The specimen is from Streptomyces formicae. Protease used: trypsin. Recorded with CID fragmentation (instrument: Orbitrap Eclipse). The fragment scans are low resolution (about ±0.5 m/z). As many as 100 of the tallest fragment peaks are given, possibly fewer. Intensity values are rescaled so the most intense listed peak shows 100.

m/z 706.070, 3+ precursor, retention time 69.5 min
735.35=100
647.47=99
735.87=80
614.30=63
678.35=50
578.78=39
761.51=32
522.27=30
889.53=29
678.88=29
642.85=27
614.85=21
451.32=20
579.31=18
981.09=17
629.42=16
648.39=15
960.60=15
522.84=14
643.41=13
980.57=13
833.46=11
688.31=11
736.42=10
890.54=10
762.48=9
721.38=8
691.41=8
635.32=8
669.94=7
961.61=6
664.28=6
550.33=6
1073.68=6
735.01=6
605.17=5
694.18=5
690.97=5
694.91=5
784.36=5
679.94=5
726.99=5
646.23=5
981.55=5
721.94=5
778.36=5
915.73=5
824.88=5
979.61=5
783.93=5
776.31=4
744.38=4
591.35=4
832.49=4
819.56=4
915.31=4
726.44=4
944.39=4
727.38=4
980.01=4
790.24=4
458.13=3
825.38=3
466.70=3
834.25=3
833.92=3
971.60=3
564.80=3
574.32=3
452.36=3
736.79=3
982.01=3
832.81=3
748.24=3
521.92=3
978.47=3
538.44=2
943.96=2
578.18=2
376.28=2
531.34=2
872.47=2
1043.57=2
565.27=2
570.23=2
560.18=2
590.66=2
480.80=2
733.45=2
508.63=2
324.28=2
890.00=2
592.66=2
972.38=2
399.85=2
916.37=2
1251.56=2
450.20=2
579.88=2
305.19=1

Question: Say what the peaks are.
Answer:
- y1 +K(tmtpro), 451.32
- y2 +V, 550.33
- y3 +P, 647.47
- y4 +N, 761.51
- y5 +A, 832.49
- y6 +G, 889.53
- y7 +A, 960.60
- y8 +L, 1073.68
- b4, 778.36
- b6 +HQ, 1043.57
- b6++, 522.27
- b7++ +L, 578.78
- b8++ +A, 614.30
- b9++ +G, 642.85
- b10++ +A, 678.35
- b11++ +N, 735.35
- b12++ +P, 783.93
- b13++ +V, 833.46
- y3-H2O, 629.42
- b3-H2O, 574.32
- a1, 376.28
- y1 13C, 452.36
- y3 13C, 648.39
- y4 13C, 762.48
- y7 13C, 961.61

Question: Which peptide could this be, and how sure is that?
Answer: (tmtpro)-VMGWHQLAGANPVK(tmtpro) [99%]

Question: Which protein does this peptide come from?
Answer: beta-N-acetylhexosaminidase (KY5_2925c, A0A291Q8Z3), residues 370 to 383.